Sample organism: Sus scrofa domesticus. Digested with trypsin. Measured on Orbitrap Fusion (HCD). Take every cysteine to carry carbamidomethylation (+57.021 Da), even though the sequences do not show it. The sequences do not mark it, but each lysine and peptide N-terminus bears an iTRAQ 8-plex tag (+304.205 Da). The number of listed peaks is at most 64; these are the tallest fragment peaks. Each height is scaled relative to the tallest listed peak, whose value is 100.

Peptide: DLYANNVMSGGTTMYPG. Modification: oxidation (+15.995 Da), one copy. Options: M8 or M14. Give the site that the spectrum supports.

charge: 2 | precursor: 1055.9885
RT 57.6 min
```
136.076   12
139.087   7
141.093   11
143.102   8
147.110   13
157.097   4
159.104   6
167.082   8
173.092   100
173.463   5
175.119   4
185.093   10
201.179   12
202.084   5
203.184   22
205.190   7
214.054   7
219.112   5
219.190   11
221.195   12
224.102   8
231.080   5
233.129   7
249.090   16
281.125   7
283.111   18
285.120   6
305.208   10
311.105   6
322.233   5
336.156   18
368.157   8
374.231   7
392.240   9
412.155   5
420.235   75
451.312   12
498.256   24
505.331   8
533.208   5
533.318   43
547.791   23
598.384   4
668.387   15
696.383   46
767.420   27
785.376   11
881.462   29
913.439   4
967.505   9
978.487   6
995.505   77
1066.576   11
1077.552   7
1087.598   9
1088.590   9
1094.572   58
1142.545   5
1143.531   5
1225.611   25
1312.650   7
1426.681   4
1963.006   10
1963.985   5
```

Assigned site M14: DLYANNVMSGGTTM(+15.99)YPG. There is a fit between b8 at 1225.611, b9 at 1312.650 and b11 at 1426.681 and M14, and none between b8 at 1225.611, b9 at 1312.650 and b11 at 1426.681 and M8.

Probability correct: 99%
Assignments: 136.076 imm Y, 173.092 y2, 231.080 internal TM(+15.99)-H2O, 249.090 internal TM(+15.99), 283.111 internal M(+15.99)Y-CO, 311.105 internal M(+15.99)Y, 336.156 y3, 392.240 a1, 420.235 b1, 505.331 a2, 533.318 b2, 668.387 a3, 696.383 b3, 767.420 b4, 881.462 b5, 967.505 a6, 978.487 b6-NH3, 995.505 b6, 1066.576 a7, 1077.552 b7-NH3, 1094.572 b7, 1225.611 b8, 1312.650 b9, 1426.681 b11